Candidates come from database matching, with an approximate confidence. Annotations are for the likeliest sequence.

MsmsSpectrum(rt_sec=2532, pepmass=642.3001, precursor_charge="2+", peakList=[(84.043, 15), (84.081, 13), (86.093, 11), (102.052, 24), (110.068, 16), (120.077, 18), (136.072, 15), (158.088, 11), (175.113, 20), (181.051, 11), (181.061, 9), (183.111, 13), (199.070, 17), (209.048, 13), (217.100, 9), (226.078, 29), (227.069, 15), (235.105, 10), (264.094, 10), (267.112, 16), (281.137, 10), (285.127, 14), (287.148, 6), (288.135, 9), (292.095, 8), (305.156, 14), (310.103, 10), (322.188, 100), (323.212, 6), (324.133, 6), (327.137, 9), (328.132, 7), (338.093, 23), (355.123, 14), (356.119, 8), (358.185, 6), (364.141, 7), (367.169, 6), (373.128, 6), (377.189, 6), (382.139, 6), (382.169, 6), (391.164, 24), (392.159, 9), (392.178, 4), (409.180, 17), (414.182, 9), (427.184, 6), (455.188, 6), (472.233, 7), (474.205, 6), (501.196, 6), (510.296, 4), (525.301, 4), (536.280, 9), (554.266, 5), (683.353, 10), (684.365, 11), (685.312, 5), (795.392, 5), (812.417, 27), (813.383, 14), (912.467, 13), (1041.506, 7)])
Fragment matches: 175.113 = y1+ +R, 322.188 = y2+ +F, 536.280 = y4+ +VD, 683.353 = y5+ +F, 812.417 = y6+ +E, 373.128 = b3+ +ENE, 158.088 = y1-NH3+, 305.156 = y2-NH3+, 795.392 = y6-NH3+, 226.078 = b2-H2O+, 227.069 = b2-NH3+, 355.123 = b3-H2O+, 356.119 = b3-NH3+, 455.188 = b4-NH3+, 102.052 = a1+, 84.043 = Imm-E-H2O
Rank 1: ENEVEFVDFR (near certain)
Modified residues: none | Calculated mass: 1282.5830 Da | Bonds covered: 6 of 9 | Precursor neutral mass: 1282.586 Da | Stretches of unproven order: E1-E3, V7-D8

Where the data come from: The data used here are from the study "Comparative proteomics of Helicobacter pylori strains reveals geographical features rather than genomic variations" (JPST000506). Conditions of this sample: organism: Helicobacter pylori. The protease here was trypsin.